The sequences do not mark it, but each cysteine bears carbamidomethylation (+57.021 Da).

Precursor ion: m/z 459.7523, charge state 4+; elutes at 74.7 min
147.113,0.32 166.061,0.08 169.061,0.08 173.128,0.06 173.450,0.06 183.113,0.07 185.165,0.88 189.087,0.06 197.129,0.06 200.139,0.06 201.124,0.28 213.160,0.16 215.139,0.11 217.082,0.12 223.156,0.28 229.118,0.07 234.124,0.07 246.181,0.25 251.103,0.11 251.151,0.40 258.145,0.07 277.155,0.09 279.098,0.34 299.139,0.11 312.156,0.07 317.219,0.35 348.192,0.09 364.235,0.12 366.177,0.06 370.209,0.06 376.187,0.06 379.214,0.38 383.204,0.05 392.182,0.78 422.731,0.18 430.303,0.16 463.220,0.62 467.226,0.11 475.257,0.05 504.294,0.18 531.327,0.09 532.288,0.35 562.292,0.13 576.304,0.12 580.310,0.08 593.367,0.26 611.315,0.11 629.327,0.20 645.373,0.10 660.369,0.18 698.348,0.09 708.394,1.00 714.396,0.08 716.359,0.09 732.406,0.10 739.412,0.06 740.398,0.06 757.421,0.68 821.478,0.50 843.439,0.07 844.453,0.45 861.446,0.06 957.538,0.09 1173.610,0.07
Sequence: EGLLHISEISPERVEK (prob. 0.99)
Modified residues: none | Molecular formula: C80H134N22O27 | Calculated monoisotopic mass: 1834.9789 Da | Precursor error: +0.7 ppm | Cleavages seen: 8 of 15 | Source protein: Polyribonucleotide nucleotidyltransferase (pnp, Q8RIA1) | Residues: 658-673
Identified fragments: {"y1": 147.113, "y4": 531.327, "y5": 660.369, "y6": 757.421, "y6^2": 379.214, "y7": 844.453, "y7^2": 422.731, "y8": 957.538, "y10": 1173.610, "y12^3": 475.257, "y2-H2O": 258.145, "y6-H2O": 739.412, "y6-NH3": 740.398, "y6-H2O^2": 370.209, "b2-H2O": 169.061, "b5-H2O": 532.288, "b6-H2O": 645.373, "b7-H2O": 732.406, "b8-H2O": 861.446, "LLH internal": 364.235, "PER internal": 383.204, "HISE internal": 467.226, "PERVE internal": 611.315}

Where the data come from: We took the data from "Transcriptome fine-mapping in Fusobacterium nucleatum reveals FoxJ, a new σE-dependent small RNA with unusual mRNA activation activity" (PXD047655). The biological material was derived from Fusobacterium nucleatum subsp. nucleatum ATCC 23726. Recorded for this sample: strain: ATCC 23726; material: cells; genome: NZ_CP028109.1. The proteins underwent trypsin digestion. Instrument used: Orbitrap Fusion. Fragmentation used: HCD.